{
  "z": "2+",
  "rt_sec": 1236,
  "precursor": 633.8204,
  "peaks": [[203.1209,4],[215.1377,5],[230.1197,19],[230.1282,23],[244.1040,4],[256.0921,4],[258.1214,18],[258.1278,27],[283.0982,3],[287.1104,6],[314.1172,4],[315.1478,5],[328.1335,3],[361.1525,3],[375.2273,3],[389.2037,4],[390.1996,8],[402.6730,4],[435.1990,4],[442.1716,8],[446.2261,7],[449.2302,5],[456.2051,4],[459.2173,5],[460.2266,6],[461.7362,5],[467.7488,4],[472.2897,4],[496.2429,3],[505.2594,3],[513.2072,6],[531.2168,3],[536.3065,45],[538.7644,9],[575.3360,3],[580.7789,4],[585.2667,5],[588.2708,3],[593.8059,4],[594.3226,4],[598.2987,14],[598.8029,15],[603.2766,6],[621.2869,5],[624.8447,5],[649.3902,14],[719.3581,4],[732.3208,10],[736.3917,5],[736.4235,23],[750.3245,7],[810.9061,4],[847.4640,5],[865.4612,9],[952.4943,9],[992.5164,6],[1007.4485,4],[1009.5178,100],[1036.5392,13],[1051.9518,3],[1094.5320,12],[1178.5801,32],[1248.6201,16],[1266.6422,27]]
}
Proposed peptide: AWGSESIFELK
Probability: 99%
Runners-up: n/a
Formula: C59H87N13O18
Precursor mass error: -2.3 ppm
Share of listed intensity explained: 53%
Bond coverage: 8 of 10
Protein match: Protein PBN1 (PBN1, P25580)
Peak assignments: a2 = 230.1282, b2 = 258.1214, b3 = 315.1478, int IFE = 390.1996, y8-H2O^2+ = 467.7488, y9^2+ = 505.2594, b5-H2O = 513.2072, b5 = 531.2168, y4 = 536.3065, y10^2+ = 598.2987, y10^2+ isotope = 598.8029, y5 = 649.3902, y6 = 736.4235, y7-H2O = 847.4640, y7 = 865.4612, y8 = 952.4943, b9 = 1007.4485, y9 = 1009.5178, y10-NH3 = 1178.5801

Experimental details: Derived from Saccharomyces cerevisiae. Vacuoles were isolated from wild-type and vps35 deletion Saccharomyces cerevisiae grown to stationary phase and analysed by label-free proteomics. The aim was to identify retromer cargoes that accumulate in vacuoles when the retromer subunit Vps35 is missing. The sample: strain: BY4741; material: isolated vacuoles; genotype: vps35 deletion; time: stationary phase. Peptides were produced with trypsin as the protease. Source instrument: timsTOF Pro.